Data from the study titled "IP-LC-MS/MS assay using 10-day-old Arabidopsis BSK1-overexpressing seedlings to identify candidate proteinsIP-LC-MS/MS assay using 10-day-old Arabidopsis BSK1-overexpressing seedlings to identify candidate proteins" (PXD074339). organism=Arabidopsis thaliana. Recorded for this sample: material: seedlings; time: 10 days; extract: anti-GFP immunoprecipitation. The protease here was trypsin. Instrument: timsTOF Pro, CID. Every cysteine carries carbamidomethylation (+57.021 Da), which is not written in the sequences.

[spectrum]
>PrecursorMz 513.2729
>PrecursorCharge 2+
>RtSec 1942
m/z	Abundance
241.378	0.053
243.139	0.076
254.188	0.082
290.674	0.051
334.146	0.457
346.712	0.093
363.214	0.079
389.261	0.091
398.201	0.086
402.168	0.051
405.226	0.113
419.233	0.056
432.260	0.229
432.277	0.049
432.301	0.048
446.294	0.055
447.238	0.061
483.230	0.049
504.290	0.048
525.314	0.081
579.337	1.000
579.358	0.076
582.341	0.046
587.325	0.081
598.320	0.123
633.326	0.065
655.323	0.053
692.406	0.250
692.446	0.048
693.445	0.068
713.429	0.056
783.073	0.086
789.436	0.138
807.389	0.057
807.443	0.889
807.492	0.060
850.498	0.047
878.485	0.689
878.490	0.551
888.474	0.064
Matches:
- FADLFKER [fairly high, 95%]
Modifications: none
Elemental formula: C48H72N12O13
Calculated monoisotopic mass: 1024.5342 Da
Precursor error: -2.9 ppm
Intensity explained: 61%
Cleavages seen: 5 of 7
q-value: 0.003
Stretches of unproven order: K6-R8
Peak annotations:
m/z 334.146: b3
m/z 346.712: y5++
m/z 389.261: int LFK
m/z 432.260: y3
m/z 504.290: int DLFK
m/z 579.337: y4
m/z 692.406: y5
m/z 789.436: y6-H2O
m/z 807.443: y6
m/z 878.485: y7